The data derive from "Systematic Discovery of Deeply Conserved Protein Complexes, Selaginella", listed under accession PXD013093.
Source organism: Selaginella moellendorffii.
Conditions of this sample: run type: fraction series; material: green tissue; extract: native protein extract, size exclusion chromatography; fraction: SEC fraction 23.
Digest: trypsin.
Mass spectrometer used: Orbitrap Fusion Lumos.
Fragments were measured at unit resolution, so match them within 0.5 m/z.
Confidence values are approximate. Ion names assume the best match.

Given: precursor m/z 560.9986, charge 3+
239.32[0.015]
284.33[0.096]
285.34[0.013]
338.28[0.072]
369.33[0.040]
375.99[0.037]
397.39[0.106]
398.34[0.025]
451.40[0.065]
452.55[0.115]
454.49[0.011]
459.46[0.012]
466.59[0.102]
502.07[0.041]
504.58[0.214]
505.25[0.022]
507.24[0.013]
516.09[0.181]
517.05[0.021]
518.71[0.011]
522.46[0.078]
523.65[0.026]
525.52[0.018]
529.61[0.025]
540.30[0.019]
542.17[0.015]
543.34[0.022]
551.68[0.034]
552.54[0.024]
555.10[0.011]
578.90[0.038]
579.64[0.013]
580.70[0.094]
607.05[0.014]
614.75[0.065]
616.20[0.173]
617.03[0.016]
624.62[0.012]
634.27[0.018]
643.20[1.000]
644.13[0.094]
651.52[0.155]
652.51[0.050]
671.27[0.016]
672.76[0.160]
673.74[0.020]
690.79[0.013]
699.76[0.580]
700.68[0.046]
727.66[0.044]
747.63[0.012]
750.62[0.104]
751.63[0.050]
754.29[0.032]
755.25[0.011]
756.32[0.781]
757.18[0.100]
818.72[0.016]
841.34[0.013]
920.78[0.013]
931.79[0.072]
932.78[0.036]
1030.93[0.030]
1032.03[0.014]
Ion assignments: 338.28 [y(2) +YR], 451.40 [y(3) +L], 522.46 [y(4) +A], 651.52 [y(5) +E], 750.62 [y(6) +V], 375.99 [y(6)(2+)], 529.61 [y(9)(2+) +HGL], 578.90 [y(10)(2+) +V], 614.75 [y(11)(2+) +A], 643.20 [y(12)(2+) +G], 699.76 [y(13)(2+) +L], 756.32 [y(14)(2+) +L], 504.58 [y(14)(3+)], 284.33 [b(3) +GIL], 397.39 [b(4) +L], 931.79 [b(10)], 466.59 [b(10)(2+)], 516.09 [b(11)(2+) +V], 580.70 [b(12)(2+) +E], 616.20 [b(13)(2+) +A], 672.76 [b(14)(2+) +L], 754.29 [b(15)(2+) +Y], 398.34 [b(4) isotope], 523.65 [y(4) isotope], 652.51 [y(5) isotope], 751.63 [y(6) isotope], 932.78 [b(10) isotope]
Suggested sequence: GILLGAVHGLVEALYR - 99%
Formula: C78H129N21O20
Error: +1.0 ppm
Cleavages seen: 12 of 15
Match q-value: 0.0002
From protein: Ketol-acid reductoisomerase, chloroplastic (SELMODRAFT_157966, D8SSR5)
Position in protein: 244-259
Precursor neutral mass: 1679.974 Da
Order not fixed by the main ion series: G1-I2, H8-L10